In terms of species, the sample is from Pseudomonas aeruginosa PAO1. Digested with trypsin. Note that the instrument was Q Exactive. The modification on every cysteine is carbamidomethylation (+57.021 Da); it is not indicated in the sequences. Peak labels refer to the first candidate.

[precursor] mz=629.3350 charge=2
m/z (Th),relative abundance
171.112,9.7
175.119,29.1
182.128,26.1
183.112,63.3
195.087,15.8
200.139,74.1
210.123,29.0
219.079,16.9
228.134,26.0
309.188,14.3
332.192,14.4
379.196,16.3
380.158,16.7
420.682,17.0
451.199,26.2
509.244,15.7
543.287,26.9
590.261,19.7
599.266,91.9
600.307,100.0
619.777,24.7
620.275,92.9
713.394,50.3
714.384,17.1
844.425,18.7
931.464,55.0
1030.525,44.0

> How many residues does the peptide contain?
It contains 13 residues.

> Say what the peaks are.
332.192 -> y_4 | 543.287 -> y_6 +PN | 600.307 -> y_7 +G | 713.394 -> y_8 +I | 844.425 -> y_9 +M | 931.464 -> y_10 +S | 1030.525 -> y_11 +V | 228.134 -> b_2 +QV | 210.123 -> b_2-18 | 309.188 -> b_3-18 | 200.139 -> a_2 | 171.112 -> int(IG) | 219.079 -> int(SM)

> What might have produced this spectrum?
* QVVSMIGPNGAGK: 99%

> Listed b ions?
b2.